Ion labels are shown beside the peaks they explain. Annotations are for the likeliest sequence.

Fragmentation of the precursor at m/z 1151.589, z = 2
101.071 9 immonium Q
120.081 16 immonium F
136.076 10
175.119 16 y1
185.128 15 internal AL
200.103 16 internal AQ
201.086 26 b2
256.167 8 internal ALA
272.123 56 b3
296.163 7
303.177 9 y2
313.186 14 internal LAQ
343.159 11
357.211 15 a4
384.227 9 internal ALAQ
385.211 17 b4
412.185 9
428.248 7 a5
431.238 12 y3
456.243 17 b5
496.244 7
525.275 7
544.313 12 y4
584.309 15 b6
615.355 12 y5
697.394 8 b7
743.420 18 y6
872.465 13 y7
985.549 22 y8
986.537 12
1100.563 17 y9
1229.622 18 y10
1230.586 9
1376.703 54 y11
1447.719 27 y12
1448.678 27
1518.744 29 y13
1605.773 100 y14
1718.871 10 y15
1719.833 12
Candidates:
#1 AEALAQISAAFEDLEQALQQR (firm)
Chemical formula: C99H160N28O35; Share of listed intensity explained: 85%; Bonds covered: 19 of 20; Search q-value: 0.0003; Species: Rattus norvegicus; Residues whose order the peaks leave open: A1-E2

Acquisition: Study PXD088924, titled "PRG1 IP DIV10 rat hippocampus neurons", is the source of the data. Sample species: Rattus norvegicus. Recorded for this sample: material: primary hippocampal neurons, immunoprecipitate; time: 10 days in vitro. The digesting enzyme was trypsin. The mass spectrometer was Q Exactive HF-X. Where isotope peaks gave a fragment's charge, it was converted to its singly charged m/z.